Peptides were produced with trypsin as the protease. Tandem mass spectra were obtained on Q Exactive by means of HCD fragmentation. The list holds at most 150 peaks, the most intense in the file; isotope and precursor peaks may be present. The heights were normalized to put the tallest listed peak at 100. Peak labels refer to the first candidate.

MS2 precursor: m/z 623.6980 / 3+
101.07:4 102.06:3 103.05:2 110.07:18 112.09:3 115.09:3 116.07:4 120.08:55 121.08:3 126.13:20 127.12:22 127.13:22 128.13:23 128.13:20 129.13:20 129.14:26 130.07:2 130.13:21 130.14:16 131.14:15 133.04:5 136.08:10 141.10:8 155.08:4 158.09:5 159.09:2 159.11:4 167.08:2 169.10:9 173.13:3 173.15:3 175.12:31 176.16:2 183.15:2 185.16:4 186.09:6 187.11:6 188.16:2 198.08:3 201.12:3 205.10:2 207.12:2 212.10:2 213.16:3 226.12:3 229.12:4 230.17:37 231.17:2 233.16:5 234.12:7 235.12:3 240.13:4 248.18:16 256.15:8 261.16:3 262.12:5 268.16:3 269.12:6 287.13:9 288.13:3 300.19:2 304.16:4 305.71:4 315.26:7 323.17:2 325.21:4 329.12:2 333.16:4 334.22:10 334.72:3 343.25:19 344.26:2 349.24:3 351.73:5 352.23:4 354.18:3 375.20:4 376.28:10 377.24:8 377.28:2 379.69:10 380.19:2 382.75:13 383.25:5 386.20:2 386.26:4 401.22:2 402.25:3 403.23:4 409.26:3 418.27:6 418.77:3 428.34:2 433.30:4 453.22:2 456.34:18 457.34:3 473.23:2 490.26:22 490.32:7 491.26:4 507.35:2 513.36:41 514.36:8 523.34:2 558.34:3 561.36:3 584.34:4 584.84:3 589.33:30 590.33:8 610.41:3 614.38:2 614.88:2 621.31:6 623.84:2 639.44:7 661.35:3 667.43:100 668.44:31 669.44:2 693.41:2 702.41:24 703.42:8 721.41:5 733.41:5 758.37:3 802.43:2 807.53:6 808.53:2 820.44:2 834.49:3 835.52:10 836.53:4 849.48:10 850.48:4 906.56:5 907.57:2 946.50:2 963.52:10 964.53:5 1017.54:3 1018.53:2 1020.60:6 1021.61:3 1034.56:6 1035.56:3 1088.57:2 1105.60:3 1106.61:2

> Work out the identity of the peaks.
  102.06 immonium E
  112.09 immonium R-NH3
  120.08 immonium F
  121.08 immonium F isotope
  126.13 reporter ion
  127.12 reporter ion
  127.13 reporter ion
  128.13 reporter ion
  128.13 reporter ion
  129.13 reporter ion
  129.14 reporter ion
  130.13 reporter ion
  130.14 reporter ion
  131.14 reporter ion
  141.10 int PA-CO
  155.08 int GP
  158.09 y1-NH3+
  159.11 int VS-CO
  169.10 int PA
  175.12 y1+
  185.16 int LV-CO
  186.09 int AN
  187.11 int VS
  201.12 int VE-CO
  212.10 int GPG
  213.16 int LV
  226.12 int GPA
  229.12 int VE
  230.17 whole tag
  231.17 whole tag isotope
  233.16 int FL-CO
  234.12 int NF-CO
  240.13 int PAA
  261.16 int FL
  262.12 int NF
  268.16 int LGP
  287.13 y2-NH3+
  300.19 int LVS
  304.16 y2+
  315.26 a1+
  323.17 int PGPA
  333.16 int ANF
  343.25 b1+
  344.26 b1+ isotope
  354.18 int PAAN
  375.20 int NFL
  386.20 y3-NH3+
  403.23 y3+
  428.34 a2+
  456.34 b2+
  457.34 b2+ isotope
  473.23 y4-NH3+
  490.26 y4+
  491.26 y4+ isotope
  513.36 b3+
  514.36 b3+ isotope
  589.33 y5+
  590.33 y5+ isotope
  610.41 b4+
  639.44 a5+
  667.43 b5+
  668.44 b5+ isotope
  669.44 b5+ 2nd isotope
  702.41 y6+
  703.42 y6+ isotope
  807.53 a7+
  808.53 a7+ isotope
  835.52 b7+
  836.53 b7+ isotope
  849.48 y7+
  850.48 y7+ isotope
  906.56 b8+
  907.57 b8+ isotope
  946.50 y8-NH3+
  963.52 y8+
  964.53 y8+ isotope
  1017.54 y9-NH3+
  1018.53 y9-NH3+ isotope
  1020.60 b9+
  1021.61 b9+ isotope
  1034.56 y9+
  1088.57 y10-NH3+
  1105.60 y10+
  1106.61 y10+ isotope

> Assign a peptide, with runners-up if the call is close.
* (tmt)-LLGPGPAANFLVSVER (99%)